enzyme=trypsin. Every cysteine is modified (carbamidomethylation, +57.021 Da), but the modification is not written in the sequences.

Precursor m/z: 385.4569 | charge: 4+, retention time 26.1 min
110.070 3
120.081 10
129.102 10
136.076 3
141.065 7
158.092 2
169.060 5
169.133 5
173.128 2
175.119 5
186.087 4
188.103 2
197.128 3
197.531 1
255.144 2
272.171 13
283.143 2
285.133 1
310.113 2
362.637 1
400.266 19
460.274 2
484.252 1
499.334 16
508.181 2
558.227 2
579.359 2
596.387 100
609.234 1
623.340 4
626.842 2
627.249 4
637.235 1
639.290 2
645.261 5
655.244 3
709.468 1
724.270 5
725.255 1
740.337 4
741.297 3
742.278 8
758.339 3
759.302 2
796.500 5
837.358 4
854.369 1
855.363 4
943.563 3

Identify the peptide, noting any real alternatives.
ANTGDHFSIPVKPR (very high)

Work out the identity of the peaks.
* 175.119 = y_1 +R
* 272.171 = y_2 +P
* 400.266 = y_3 +K
* 499.334 = y_4 +V
* 596.387 = y_5 +P
* 709.468 = y_6 +I
* 796.500 = y_7 +S
* 943.563 = y_8 +F
* 626.842 = y_11^2 +GDH
* 186.087 = b_2 +AN
* 255.144 = y_2-NH3
* 579.359 = y_5-NH3
* 169.060 = b_2-NH3
* 158.092 = a_2
* 169.133 = int PV-CO
* 197.128 = int PV
* 285.133 = int HF
* 310.113 = int GDH
* 110.070 = immonium H
* 120.081 = immonium F

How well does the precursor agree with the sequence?
Since the calculated m/z is 385.4573, the error works out to -1.1 ppm.